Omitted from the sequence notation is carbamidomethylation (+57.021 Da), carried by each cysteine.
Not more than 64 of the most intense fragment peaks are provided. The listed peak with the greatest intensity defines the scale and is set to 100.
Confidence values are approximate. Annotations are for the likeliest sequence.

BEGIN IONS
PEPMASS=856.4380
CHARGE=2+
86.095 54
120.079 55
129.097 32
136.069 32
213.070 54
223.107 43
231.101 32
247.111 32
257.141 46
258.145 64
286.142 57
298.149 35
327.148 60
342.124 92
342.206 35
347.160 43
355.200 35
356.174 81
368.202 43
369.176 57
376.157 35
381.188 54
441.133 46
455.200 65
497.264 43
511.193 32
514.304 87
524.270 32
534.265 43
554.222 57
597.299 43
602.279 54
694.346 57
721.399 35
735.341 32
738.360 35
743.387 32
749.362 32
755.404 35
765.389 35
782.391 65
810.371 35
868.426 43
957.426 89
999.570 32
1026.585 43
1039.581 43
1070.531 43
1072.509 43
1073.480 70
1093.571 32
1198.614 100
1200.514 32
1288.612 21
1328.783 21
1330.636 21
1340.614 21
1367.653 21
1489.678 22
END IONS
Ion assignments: 514.304 = y5, 1039.581 = y9, 342.124 = b3, 602.279 = b5, 810.371 = b7, 1070.531 = b9, 258.145 = y2-17, 497.264 = y5-17, 1093.571 = y10-17, 86.095 = Imm-L/I, 120.079 = Imm-F
Call: [Gln->pyro-Glu]-QTELFAHFIQPAAQK
Estimated confidence: good
Modifications: cyclisation to pyroglutamate on the N-terminus
Monoisotopic mass: 1710.8730 Da
Intensity explained: 23%
Bonds covered: 6 of 14
Measured neutral mass: 1710.861 Da
Order not fixed by the main ion series: Q1-E3, L4-F5, F8-I9, P11-K15

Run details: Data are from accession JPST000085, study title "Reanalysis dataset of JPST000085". Species sampled: Homo sapiens. iPSC (585A1) protein digest analysed without prefractionation on a 2-m monolithic silica C18 capillary column, TripleTOF 5600; searched with ProteinPilot, X!Tandem and Comet against UniProt/Swiss-Prot human, 1% FDR. Sample details: strain: 585A1 induced pluripotent stem cell line; material: cells. Peptides were produced with trypsin as the protease. Instrument = TripleTOF 5600.